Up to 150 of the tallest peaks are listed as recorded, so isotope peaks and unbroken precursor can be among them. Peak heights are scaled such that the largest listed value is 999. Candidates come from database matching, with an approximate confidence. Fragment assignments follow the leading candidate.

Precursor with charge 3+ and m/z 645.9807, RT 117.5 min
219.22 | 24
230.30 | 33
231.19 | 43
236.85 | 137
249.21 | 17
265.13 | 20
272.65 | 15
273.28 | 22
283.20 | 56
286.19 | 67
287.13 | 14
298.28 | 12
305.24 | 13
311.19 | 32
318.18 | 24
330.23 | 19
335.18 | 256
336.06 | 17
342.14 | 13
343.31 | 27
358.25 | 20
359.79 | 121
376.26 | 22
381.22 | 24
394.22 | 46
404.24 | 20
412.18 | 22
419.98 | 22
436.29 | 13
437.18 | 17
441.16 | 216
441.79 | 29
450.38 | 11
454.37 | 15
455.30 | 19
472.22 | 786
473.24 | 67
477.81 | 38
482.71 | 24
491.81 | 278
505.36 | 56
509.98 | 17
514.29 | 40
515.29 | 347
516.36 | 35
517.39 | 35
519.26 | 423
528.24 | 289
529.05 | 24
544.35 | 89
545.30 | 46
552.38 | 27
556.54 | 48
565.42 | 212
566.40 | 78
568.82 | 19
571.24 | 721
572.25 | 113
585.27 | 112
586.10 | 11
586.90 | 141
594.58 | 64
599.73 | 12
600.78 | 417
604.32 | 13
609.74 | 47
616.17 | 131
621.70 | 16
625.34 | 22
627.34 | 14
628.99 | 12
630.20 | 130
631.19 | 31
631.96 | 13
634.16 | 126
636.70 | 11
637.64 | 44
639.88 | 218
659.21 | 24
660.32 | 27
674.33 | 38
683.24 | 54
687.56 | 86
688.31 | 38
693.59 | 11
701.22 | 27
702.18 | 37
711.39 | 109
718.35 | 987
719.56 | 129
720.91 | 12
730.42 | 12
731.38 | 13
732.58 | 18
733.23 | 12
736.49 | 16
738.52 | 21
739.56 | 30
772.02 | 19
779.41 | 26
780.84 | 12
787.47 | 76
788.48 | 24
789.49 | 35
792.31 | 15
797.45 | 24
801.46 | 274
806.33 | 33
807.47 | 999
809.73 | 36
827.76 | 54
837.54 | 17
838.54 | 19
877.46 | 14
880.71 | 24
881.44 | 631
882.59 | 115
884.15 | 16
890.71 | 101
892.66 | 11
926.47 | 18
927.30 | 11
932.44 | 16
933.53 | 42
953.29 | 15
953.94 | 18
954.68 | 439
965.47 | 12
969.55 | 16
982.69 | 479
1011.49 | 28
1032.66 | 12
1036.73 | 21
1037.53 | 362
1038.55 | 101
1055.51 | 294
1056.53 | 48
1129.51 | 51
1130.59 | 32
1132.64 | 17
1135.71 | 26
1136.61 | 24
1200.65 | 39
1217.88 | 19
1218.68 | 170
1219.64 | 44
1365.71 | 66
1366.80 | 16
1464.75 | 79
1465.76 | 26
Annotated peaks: 335.18 y(2) | 472.22 y(3) | 236.85 y(3)(2+) | 571.24 y(4) | 286.19 y(4)(2+) | 718.35 y(5) | 359.79 y(5)(2+) | 441.16 y(6)(2+) | 491.81 y(7)(2+) | 1129.51 y(8) | 565.42 y(8)(2+) | 711.39 y(10)(2+) | 797.45 y(12)(2+) | 343.31 b(1) | 515.29 b(3) | 807.47 b(5) | 954.68 b(6) | 477.81 b(6)(2+) | 1055.51 b(7) | 528.24 b(7)(2+) | 1218.68 b(8) | 1365.71 b(9) | 1464.75 b(10) | 801.46 b(11)(2+) | 318.18 y(2)-NH3 | 1037.53 b(7)-H2O | 519.26 b(7)-H2O(2+) | 1200.65 b(8)-H2O | 600.78 b(8)-H2O(2+) | 881.44 y(6) or b(12)(2+) | 473.24 y(3)+i | 516.36 b(3)+i | 572.25 y(4)+i | 1038.55 b(7)-H2O+i | 1056.53 b(7)+i | 1130.59 y(8)+i | 1219.64 b(8)+i | 1366.80 b(9)+i | 1465.76 b(10)+i
Best match: [TMT6plex]-IGDEYFTYFVHC[Carbamidomethyl]R [0.99]
Molecular formula: C87[13C]4H127N20[15N]O24S
Error: +0.8 ppm
Backbone bonds with an ion: 9 of 12
Protein: T-complex protein 1 subunit gamma (PAPYR_254, A0ABQ8UV95)
Taxon: Paratrimastix pyriformis
Observed mass: 1934.920 Da
Stretches of unproven order: G2-D3, E4-Y5, C12-R13

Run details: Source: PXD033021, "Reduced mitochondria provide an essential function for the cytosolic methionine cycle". Taxon: Paratrimastix pyriformis. Conditions of this sample: material: cells; tmt channels: differential centrifugation subcellular fractions (LOPIT). Protease: trypsin. Tandem mass spectra were obtained on Orbitrap Fusion by means of CID fragmentation. Low-resolution MS/MS; allow 0.5 m/z on fragment masses.